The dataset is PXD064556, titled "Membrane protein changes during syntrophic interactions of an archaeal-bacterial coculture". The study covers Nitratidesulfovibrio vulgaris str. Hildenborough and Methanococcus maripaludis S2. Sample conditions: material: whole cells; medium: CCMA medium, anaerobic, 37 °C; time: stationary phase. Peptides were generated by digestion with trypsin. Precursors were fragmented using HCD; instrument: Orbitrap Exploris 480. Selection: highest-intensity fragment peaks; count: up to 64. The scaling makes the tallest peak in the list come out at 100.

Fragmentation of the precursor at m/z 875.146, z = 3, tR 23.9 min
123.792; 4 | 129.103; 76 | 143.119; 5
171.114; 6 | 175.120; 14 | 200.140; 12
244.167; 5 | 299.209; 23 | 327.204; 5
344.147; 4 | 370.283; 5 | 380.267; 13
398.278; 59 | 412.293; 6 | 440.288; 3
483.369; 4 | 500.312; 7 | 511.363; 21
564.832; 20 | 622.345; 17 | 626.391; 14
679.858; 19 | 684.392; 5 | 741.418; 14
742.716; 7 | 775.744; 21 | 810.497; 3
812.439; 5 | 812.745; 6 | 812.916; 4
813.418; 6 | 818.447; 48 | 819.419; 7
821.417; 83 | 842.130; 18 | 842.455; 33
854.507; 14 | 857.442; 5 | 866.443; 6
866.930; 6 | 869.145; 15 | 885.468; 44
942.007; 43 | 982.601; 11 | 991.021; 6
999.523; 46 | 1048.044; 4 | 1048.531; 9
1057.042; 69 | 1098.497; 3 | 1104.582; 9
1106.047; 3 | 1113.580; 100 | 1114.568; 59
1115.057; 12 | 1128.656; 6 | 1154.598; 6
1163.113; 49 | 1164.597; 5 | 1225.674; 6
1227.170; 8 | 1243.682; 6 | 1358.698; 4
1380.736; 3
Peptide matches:
1) VAKVLDDIKPADDDETAGVNIIRR: 0.99
Modifications: none; Explained intensity: 76%; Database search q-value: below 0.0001; Measured neutral mass: 2622.416 Da
Marked peaks:
123.792; 4 [?] | 129.103; 76 [?] | 143.119; 5 [a2]
171.114; 6 [b2] | 175.120; 14 [y1] | 200.140; 12 [int AK]
244.167; 5 [?] | 299.209; 23 [b3] | 327.204; 5 [int VNI]
344.147; 4 [int LDD] | 370.283; 5 [a4] | 380.267; 13 [b4-H2O]
398.278; 59 [b4] | 412.293; 6 [int AKVL] | 440.288; 3 [int VNII]
483.369; 4 [a5] | 500.312; 7 [y9 2+] | 511.363; 21 [b5]
564.832; 20 [y10 2+] | 622.345; 17 [y11 2+] | 626.391; 14 [b6]
679.858; 19 [y12 2+] | 684.392; 5 [?] | 741.418; 14 [b7]
742.716; 7 [?] | 775.744; 21 [y21 3+] | 810.497; 3 [y7-NH3]
812.439; 5 [?] | 812.745; 6 [?] | 812.916; 4 [b15 2+]
813.418; 6 [b15 2+ isotope] | 818.447; 48 [y22 3+] | 819.419; 7 [?]
821.417; 83 [y15 2+] | 842.130; 18 [?] | 842.455; 33 [?]
854.507; 14 [b8] | 857.442; 5 [?] | 866.443; 6 [?]
866.930; 6 [?] | 869.145; 15 [p-H2O 3+] | 885.468; 44 [y16 2+]
942.007; 43 [y17 2+] | 982.601; 11 [b9] | 991.021; 6 [?]
999.523; 46 [y18 2+] | 1048.044; 4 [?] | 1048.531; 9 [y19-NH3 2+]
1057.042; 69 [y19 2+] | 1098.497; 3 [?] | 1104.582; 9 [y20-H2O 2+]
1106.047; 3 [?] | 1113.580; 100 [y20 2+] | 1114.568; 59 [?]
1115.057; 12 [?] | 1128.656; 6 [y10] | 1154.598; 6 [y21-NH3 2+]
1163.113; 49 [y21 2+] | 1164.597; 5 [?] | 1225.674; 6 [y11-H2O]
1227.170; 8 [y22 2+] | 1243.682; 6 [y11] | 1358.698; 4 [y12]
1380.736; 3 [b13]